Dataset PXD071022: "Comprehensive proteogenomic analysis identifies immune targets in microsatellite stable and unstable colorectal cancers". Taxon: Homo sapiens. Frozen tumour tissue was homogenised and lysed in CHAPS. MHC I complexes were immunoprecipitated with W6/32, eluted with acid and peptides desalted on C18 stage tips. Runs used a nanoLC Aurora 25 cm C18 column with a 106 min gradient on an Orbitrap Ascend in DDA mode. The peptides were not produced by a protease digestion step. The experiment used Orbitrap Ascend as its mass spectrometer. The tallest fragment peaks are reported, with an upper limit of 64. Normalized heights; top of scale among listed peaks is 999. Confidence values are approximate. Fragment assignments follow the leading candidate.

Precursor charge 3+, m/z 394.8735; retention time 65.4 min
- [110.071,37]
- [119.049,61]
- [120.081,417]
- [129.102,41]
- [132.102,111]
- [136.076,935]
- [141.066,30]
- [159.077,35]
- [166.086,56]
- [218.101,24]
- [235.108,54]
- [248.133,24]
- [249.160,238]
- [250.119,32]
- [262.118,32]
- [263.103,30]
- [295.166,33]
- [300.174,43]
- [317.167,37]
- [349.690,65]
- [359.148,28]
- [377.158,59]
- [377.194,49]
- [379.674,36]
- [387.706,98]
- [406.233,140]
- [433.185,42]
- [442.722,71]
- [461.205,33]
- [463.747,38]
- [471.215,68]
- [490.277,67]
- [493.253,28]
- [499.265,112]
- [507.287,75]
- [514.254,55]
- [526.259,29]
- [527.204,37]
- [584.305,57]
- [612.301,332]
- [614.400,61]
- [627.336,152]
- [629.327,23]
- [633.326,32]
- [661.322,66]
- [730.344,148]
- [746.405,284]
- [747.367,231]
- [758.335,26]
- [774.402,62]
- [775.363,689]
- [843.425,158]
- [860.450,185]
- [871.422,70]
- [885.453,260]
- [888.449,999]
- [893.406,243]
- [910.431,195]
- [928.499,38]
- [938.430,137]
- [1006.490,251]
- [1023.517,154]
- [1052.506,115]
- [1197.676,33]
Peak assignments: 110.071 (imm(H)), 120.081 (imm(F)), 132.102 (y1), 136.076 (imm(Y)), 249.160 (a2), 262.118 (int FN), 295.166 (y2), 377.194 (int YGR), 387.706 (b6++), 490.277 (b4), 514.254 (int YGRH), 526.259 (b8++), 627.336 (b5), 746.405 (a6), 774.402 (b6), 860.450 (a7), 871.422 (b7-NH3), 888.449 (b7)
Peptide candidates:
- LYGRHFNYL (confidence 0.99)
Modifications: none
Molecular formula: C57H79N15O13
Calculated monoisotopic mass: 1181.5982 Da
Intensity explained: 46%
Backbone bonds with an ion: 5 of 8
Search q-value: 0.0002
Protein: Terminal nucleotidyltransferase 4B (TENT4B, Q8NDF8)
Order not shown by the fragments: L1-R4